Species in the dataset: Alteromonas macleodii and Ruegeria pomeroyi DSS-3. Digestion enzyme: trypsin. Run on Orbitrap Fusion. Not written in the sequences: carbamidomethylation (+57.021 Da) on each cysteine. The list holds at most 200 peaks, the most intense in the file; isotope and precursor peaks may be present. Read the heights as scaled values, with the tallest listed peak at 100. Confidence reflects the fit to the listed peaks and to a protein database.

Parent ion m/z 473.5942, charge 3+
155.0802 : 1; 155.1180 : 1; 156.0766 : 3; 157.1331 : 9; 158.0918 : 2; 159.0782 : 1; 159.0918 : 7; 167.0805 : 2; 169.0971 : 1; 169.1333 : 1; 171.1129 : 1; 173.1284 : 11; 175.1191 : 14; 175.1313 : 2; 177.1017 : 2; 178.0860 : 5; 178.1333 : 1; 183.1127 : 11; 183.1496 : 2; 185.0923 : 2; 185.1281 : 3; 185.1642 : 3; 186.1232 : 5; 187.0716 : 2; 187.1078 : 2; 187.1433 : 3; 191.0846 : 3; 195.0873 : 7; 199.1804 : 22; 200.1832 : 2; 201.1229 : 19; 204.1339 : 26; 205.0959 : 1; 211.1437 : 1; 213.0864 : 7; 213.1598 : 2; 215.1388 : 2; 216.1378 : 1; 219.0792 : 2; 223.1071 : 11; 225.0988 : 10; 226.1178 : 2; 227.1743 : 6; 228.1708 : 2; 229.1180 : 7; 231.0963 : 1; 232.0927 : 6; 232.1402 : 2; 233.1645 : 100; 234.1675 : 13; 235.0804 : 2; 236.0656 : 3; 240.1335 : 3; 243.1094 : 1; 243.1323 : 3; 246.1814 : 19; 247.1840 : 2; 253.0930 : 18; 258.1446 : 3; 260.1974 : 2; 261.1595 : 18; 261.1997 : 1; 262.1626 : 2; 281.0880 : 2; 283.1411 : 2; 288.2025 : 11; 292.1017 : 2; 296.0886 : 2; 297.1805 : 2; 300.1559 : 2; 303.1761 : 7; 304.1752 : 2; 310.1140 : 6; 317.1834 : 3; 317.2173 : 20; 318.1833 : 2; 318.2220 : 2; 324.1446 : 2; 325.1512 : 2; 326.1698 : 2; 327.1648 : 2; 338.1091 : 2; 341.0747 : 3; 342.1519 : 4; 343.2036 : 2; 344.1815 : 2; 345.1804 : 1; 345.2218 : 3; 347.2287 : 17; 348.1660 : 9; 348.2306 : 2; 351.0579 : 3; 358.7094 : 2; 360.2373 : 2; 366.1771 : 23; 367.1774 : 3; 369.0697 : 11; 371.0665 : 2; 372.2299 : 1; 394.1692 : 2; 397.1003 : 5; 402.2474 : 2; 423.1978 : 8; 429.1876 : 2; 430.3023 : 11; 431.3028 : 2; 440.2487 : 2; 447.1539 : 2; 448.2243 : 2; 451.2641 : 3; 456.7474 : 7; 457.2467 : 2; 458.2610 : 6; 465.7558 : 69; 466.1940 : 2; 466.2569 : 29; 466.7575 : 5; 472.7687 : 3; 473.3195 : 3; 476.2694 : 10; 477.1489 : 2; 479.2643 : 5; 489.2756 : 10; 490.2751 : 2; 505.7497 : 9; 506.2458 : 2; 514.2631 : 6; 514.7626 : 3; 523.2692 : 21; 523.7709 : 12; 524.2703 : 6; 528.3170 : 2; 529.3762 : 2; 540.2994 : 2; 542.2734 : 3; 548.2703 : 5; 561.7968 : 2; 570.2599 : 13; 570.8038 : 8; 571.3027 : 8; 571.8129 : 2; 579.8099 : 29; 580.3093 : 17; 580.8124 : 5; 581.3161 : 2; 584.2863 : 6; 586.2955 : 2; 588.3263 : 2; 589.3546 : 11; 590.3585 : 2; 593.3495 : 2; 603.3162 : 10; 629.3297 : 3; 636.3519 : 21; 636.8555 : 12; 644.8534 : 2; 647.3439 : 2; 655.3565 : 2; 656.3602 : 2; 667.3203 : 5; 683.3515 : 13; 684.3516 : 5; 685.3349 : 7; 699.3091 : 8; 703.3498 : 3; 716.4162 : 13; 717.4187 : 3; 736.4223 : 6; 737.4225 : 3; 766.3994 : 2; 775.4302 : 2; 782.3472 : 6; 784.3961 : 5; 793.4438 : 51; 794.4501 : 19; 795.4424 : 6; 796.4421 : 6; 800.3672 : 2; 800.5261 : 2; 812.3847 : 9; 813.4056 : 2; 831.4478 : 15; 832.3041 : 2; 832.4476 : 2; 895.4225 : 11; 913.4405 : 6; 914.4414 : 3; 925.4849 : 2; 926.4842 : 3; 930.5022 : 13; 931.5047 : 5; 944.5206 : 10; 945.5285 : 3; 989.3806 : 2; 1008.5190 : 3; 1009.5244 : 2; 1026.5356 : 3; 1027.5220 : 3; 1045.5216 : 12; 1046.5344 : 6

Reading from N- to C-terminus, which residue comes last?
Lysine, written K.

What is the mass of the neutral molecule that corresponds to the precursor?
1417.761 Da, where the mass equals 3 times (m/z − 1.00728).

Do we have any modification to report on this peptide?
No, there is none to report.

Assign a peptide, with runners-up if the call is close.
- FLLDHGFLETVK (0.99)

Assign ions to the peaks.
173.1284: internal-TV-CO, 177.1017: internal-GF-CO, 183.1127: internal-TV-H2O, 195.0873: internal-HG, 199.1804: internal-LL-CO, 200.1832: internal-LL-CO iso1, 201.1229: internal-TV, 205.0959: internal-GF, 213.0864: internal-ET-H2O, 215.1388: internal-LE-CO, 225.0988: internal-DH-CO, 227.1743: internal-LL, 228.1708: y2-H2O, 229.1180: internal-LD, 231.0963: internal-ET, 233.1645: a2, 234.1675: a2 iso1, 243.1323: internal-LE, 246.1814: y2, 247.1840: y2 iso1, 253.0930: internal-DH, 261.1595: b2, 262.1626: b2 iso1, 310.1140: internal-DHG, 318.1833: internal-GFL, 326.1698: internal-LET-H2O, 344.1815: internal-LET, 347.2287: y3, 348.2306: y3 iso1, 366.1771: internal-LDH, 367.1774: internal-LDH iso1, 423.1978: internal-LDHG, 456.7474: y8-H2O++, 457.2467: y8-H2O++ iso1, 458.2610: y4-H2O, 465.7558: y8++, 466.2569: y8++ iso1, 466.7575: y8++ iso2, 476.2694: y4, 479.2643: internal-LLDH, 514.2631: y9-H2O++, 514.7626: y9-H2O++ iso1, 523.2692: y9++, 523.7709: y9++ iso1, 524.2703: y9++ iso2, 570.8038: y10-H2O++, 571.3027: y10-NH3++, 579.8099: y10++, 580.3093: y10++ iso1, 580.8124: y10++ iso2, 581.3161: y10++ iso3, 589.3546: y5, 590.3585: y5 iso1, 636.3519: y11++, 636.8555: y11++ iso1, 655.3565: a6, 683.3515: b6, 684.3516: b6 iso1, 736.4223: y6, 737.4225: y6 iso1, 775.4302: y7-H2O, 793.4438: y7, 794.4501: y7 iso1, 925.4849: b8-H2O, 930.5022: y8, 931.5047: y8 iso1, 1027.5220: y9-H2O, 1045.5216: y9

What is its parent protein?
Oligopeptide/dipeptide ABC transporter, ATP-binding protein (SPO3778, Q5LLY7, Ruegeria pomeroyi), residues 19 to 30.

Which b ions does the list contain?
b2 and b6.

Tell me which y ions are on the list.
y2, y3, y4, y5, y6, y7, y8, y9, y10 and y11.